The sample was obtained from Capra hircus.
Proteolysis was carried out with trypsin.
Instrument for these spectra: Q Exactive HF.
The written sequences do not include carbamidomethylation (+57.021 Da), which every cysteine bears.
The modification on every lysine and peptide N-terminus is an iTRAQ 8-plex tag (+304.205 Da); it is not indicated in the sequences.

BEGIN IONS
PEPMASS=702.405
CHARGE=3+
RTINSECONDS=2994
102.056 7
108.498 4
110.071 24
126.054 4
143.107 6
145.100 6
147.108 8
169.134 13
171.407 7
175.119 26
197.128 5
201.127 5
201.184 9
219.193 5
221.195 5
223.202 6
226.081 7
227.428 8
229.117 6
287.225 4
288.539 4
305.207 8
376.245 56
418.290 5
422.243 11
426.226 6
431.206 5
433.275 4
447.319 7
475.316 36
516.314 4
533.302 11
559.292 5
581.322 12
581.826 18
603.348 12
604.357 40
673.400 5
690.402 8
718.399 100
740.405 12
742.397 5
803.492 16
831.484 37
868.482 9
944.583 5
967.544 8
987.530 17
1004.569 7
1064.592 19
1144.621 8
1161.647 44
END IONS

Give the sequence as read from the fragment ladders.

From precursor m/z 702.405 and charge 3+, the neutral mass comes to 2104.193 Da.

y ladder (C-terminus first), start = water + proton (19.018):
y1 175.119: +156.101 = R
y? 516.314: +341.195 = a gap that this step does not resolve
y? 603.348: +87.034 = S
y? 740.405: +137.057 = H
y? 967.544: +227.139 = a mass that would fit A + R, or L/I + N, or Q + V
y? 1064.592: +97.048 = P
y? 1161.647: +97.055 = P
Gap between the last y ion and the whole peptide (MH+): 943.55 = a gap that this step does not resolve

Here is the b series, read from the N-terminus and starting from a proton (1.007):
b1 376.245: +375.238 = A with the terminal +304.21
b2 475.316: +99.071 = V
b3 604.357: +129.041 = E
b4 718.399: +114.042 = N
b5 831.484: +113.085 = L/I
b6 944.583: +113.099 = L/I

The steps fix AVENLLPP{227.139}HS{341.195}R, where a mass stands for residues that they leave open. L = Leu or Ile.

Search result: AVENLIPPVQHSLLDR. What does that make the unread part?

The gap of 227.139 is VQ, calculated 227.127.
The gap of 341.195 is LLD, calculated 341.195.
Peptide mass: 2104.195 Da (calculated).

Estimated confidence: 0.99
Peaks accounted for: imm E at 102.056; imm H at 110.071; PV-CO internal at 169.134; y1 at 175.119; PV internal at 197.128; VE internal at 229.117; b1 at 376.245; PPVQ internal at 422.243; y7-NH3(2+) at 426.226; a2 at 447.319; b2 at 475.316; y4 at 516.314; y10(2+) at 581.322; y5 at 603.348; b3 at 604.357; b4 at 718.399; y6 at 740.405; a5 at 803.492; b5 at 831.484; b6 at 944.583; y8 at 967.544; y9 at 1064.592; y10-NH3 at 1144.621; y10 at 1161.647